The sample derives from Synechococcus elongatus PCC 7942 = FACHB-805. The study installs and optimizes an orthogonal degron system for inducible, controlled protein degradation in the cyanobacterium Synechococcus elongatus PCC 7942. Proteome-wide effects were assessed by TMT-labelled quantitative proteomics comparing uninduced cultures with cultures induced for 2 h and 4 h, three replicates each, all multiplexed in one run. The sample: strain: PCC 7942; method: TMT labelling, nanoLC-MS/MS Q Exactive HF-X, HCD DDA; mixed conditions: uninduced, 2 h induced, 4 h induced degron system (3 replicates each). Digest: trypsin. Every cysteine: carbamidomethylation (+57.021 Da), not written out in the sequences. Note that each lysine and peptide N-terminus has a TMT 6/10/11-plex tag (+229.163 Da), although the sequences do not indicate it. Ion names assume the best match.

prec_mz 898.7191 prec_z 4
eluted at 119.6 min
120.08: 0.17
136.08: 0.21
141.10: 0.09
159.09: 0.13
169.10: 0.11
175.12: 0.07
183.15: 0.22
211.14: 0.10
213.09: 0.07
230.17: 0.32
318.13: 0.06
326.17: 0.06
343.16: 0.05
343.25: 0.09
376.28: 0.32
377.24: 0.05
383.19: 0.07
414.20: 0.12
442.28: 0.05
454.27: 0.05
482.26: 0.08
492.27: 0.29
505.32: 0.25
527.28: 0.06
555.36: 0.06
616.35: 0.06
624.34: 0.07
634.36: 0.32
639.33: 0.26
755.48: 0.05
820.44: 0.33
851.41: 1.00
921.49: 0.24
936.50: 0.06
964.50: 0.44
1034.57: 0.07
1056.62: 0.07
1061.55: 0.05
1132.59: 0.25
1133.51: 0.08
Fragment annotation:
- y1, 376.28
- y2, 505.32
- y3, 634.36
- y4, 820.44
- y5, 921.49
- y6, 1034.57
- b1, 377.24
- b2, 492.27
- b3, 639.33
- b5, 851.41
- b6, 964.50
- b7, 1061.55
- b8, 1132.59
- y3-18, 616.35
- a6, 936.50
- internal PA-28, 141.10
- internal PA, 169.10
- internal IP-28, 183.15
- internal IP, 211.14
- internal PD, 213.09
- internal PDI, 326.17
- imm(F), 120.08
- imm(W), 159.09
- cleaved tag, 230.17
Putative IDs:
1. FDFPDIPAPINGVAAILSNNDM(ox)LTWEEK - 0.90
PTMs: oxidation on M22 | Observed mass: 3590.847 Da | Order taken from the database: P4-D5, P9-M22